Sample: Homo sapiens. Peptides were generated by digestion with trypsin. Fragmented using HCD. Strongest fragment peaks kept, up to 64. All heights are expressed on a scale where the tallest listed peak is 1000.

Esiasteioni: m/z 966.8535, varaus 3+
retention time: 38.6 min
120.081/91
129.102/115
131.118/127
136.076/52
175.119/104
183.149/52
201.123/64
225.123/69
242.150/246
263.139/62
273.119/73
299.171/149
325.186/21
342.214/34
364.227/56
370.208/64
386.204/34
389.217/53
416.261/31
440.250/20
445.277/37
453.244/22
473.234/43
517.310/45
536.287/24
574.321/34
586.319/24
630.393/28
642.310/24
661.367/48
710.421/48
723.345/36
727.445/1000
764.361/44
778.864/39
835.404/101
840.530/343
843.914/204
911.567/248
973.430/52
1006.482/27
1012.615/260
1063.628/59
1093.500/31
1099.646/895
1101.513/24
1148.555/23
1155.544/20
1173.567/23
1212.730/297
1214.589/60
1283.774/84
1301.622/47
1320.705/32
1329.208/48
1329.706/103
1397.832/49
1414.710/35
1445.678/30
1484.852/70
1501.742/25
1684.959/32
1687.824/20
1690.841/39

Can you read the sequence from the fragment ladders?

The precursor at m/z 966.8535 with charge 3+ has a neutral mass of 2897.539 Da.

The y series is read from the C-terminus and starts from water plus a proton (19.018):
y1 175.119: +156.101 = R
y3 416.261: +241.142 = a gap, perhaps L/I + Q
y4 517.310: +101.049 = T
y5 630.393: +113.083 = L/I
y6 727.445: +97.052 = P
y7 840.530: +113.085 = L/I
y8 911.567: +71.037 = A
y9 1012.615: +101.048 = T
y10 1099.646: +87.031 = S
y11 1212.730: +113.084 = L/I
y12 1283.774: +71.044 = A
y14 1484.852: +201.078 = a gap, perhaps N + S
y16 1684.959: +200.107 = a gap, perhaps L/I + S, or T + V
The gap from the last y ion to the whole peptide (MH+) is 1213.59, which corresponds to a gap (residues unknown)

The b series is read from the N-terminus and starts from a proton (1.007):
b2 242.150: +241.143 = a gap, perhaps L/I + Q
b3 299.171: +57.021 = G
b4 370.208: +71.037 = A
b? 1101.513: +731.305 = a gap (residues unknown)
b? 1214.589: +113.076 = L/I
b? 1301.622: +87.033 = S
b? 1414.710: +113.088 = L/I
b? 1501.742: +87.032 = S

Given the precursor mass, the b ion at 1501.742 and the y ion at 1283.774 break bonds that are 114.04 apart: N

Combined: [gap 241.143]GA[gap 731.305]LSLSNALSTALPLT[gap 241.142]R. These steps give only the mass of each gap. Read L as L or I.

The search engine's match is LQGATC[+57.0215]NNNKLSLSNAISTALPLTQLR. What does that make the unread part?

LQ accounts for the 241.143 gap (calc. 241.143).
TC[+57.0215]NNNK accounts for the 731.305 gap (calc. 731.302).
QL accounts for the 241.142 gap (calc. 241.143).
The whole peptide comes to 2897.539 Da, against 2897.539 measured.

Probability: 99%
Fragment assignments: 727.445 [y6], 1099.646 [y10], 840.530 [y7], 1212.730 [y11], 1012.615 [y9], 911.567 [y8], 242.150 [b2], 843.914 [b16++], 299.171 [b3], 175.119 [y1], 1329.706 [y25++ iso1], 835.404 [b16-NH3++], 1283.774 [y12], 273.119 [SNA internal], 1484.852 [y14], 225.123 [b2-NH3], 201.123 [LS internal], 370.208 [b4], 1214.589 [b11], 364.227 [y6++], 1329.208 [y25++], 710.421 [y6-NH3], 1301.622 [b12], 517.310 [y4], 1414.710 [b13], 386.204 [LSNA internal], 342.214 [a4], 1684.959 [y16], 416.261 [y3], 630.393 [y5], 1501.742 [b14], 1101.513 [b10], 642.310 [b12-H2O++], 453.244 [b5-H2O], 440.250 [PLTQ internal]